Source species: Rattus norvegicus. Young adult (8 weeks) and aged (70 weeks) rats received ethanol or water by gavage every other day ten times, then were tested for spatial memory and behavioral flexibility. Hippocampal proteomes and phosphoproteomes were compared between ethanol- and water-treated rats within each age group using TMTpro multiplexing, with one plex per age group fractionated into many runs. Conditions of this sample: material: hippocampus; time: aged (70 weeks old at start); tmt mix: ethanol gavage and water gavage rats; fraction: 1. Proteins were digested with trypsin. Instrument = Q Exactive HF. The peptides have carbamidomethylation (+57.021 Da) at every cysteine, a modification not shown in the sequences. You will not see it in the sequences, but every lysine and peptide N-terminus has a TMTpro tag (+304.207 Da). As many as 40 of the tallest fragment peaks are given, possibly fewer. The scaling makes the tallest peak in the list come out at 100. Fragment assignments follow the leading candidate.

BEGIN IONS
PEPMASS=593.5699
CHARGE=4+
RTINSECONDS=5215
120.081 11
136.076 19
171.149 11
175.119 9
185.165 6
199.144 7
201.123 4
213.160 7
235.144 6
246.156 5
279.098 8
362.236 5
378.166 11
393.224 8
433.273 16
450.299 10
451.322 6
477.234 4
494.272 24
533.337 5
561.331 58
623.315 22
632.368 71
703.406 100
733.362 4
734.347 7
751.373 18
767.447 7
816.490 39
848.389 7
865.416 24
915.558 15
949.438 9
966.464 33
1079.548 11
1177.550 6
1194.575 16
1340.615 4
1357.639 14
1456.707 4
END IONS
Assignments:
120.081 immonium F
136.076 immonium Y
171.149 internal-VV-CO
175.119 y1
185.165 internal-IV-CO
199.144 internal-VV
213.160 internal-IV
246.156 y2
279.098 internal-YD
362.236 b1
378.166 internal-VYD
393.224 y3
433.273 b2
477.234 internal-VVYD
494.272 y4
533.337 a3
561.331 b3
623.315 y5
632.368 b4
703.406 b5
733.362 y6-H2O
734.347 y6-NH3
751.373 y6
816.490 b6
848.389 y7-NH3
865.416 y7
915.558 b7
949.438 y8-NH3
966.464 y8
1079.548 y9
1177.550 y10-NH3
1194.575 y10
1340.615 y11-NH3
1357.639 y11
1456.707 y12
Putative IDs:
- GAQAAIVVYDITNQETFAR (99%)
Chemical formula: C99[13C]7H168N26[15N]2O33; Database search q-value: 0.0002; Order not fixed by the main ion series: none